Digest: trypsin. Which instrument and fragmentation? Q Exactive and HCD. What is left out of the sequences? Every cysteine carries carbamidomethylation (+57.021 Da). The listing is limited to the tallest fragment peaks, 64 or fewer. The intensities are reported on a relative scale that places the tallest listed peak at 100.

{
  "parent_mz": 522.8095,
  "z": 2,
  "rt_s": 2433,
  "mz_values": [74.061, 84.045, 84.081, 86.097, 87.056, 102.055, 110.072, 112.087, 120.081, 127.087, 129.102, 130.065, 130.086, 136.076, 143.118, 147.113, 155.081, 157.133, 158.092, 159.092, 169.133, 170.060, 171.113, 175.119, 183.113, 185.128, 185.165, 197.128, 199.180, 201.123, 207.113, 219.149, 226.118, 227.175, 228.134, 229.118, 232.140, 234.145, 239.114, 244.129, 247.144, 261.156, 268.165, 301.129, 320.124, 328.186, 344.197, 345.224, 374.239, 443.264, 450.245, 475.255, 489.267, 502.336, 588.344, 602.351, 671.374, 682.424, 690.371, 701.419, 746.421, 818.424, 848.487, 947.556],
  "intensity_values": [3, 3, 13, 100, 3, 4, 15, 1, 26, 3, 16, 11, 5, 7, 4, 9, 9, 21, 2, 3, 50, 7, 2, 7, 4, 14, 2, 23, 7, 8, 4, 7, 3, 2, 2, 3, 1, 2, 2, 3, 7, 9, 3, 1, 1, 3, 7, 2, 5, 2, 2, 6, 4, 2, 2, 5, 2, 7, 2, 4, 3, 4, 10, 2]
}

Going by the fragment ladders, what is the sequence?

The 2+ precursor ion, m/z 522.8095, has neutral mass 1043.604 Da.

y ions, from the C-terminus, starting at water plus a proton (19.018):
y1 147.113: +128.095 = K
y2 261.156: +114.043 = N
y3 374.239: +113.083 = L/I
y4 489.267: +115.028 = D
y5 602.351: +113.084 = L/I
y6 701.419: +99.068 = V
y7 848.487: +147.068 = F
y8 947.556: +99.069 = V
From the final y ion to the whole peptide (MH+): 97.06 = P

b series, read from the N-terminus, beginning at a proton (1.007):
b2 197.128: +196.121 = a mass that would fit P + V
b3 344.197: +147.069 = F
b4 443.264: +99.067 = V
b6 671.374: +228.110 = a mass that would fit D + L/I, or E + V, or M + P
Last b ion to MH+ minus water: 355.23 = an unassigned stretch

The matched peptide reads PVFVIDINK and has a calculated mass of 1043.602 Da. Note that the steps do not separate L from I.

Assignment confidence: 99%
Ions assigned:
mz,ion
84.081,immonium K-NH3
86.097,immonium L/I
87.056,immonium N
120.081,immonium F
129.102,y1-H2O
130.086,y1-NH3
147.113,y1
169.133,a2
197.128,b2
201.123,int. ID-CO
219.149,int. VF-CO
228.134,int. IN
229.118,int. ID
244.129,y2-NH3
247.144,int. VF
261.156,y2
328.186,int. VID
344.197,b3
374.239,y3
443.264,b4
475.255,int. FVID
489.267,y4
602.351,y5
671.374,b6
701.419,y6
848.487,y7
947.556,y8